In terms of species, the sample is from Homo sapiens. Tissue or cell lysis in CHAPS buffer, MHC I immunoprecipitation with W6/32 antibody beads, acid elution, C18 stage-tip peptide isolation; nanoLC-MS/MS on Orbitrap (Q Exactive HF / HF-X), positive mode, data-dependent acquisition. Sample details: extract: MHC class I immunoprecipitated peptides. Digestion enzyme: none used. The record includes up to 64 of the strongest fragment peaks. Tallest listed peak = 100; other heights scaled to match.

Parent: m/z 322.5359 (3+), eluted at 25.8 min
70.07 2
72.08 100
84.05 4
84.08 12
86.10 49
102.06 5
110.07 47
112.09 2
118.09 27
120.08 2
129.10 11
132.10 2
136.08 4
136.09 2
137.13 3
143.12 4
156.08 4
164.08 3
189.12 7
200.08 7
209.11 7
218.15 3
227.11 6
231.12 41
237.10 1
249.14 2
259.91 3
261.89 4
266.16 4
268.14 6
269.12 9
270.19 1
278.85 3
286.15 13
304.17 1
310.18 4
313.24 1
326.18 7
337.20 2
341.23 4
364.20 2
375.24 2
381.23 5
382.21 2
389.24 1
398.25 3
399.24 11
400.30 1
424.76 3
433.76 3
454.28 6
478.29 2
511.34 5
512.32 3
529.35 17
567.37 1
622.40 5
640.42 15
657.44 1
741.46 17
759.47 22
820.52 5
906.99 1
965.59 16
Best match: ERLIKHAV (prob. 0.98)
Modified residues: none
Calculated mass: 964.5818 Da
Explained intensity: 69%
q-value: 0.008
Protein match: 116 kDa U5 small nuclear ribonucleoprotein component (EFTUD2, Q15029)
Location: 240-247
Precursor neutral mass: 964.586 Da
Fragment annotation:
- 72.08: V immonium
- 86.10: L/I immonium
- 110.07: H immonium
- 118.09: y(1)
- 759.47: b(6)-H2O
- 965.59: precursor
- 640.42: b(5)
- 286.15: b(2)
- 84.08: K-NH3 immonium
- 399.24: b(3)
- 269.12: b(2)-NH3
- 189.12: y(2)
- 326.18: y(3)
- 209.11: int HA
- 454.28: y(4)
- 268.14: b(2)-H2O
- 102.06: a(1)
- 381.23: b(3)-H2O
- 622.40: b(5)-H2O
- 84.05: E-H2O immonium
- 266.16: int KH
- 512.32: b(4)
- 424.76: b(7)++
- 382.21: b(3)-NH3
- 112.09: R-NH3 immonium
- 337.20: int KHA
- 389.24: b(6)++
- 270.19: int RL
- 567.37: y(5)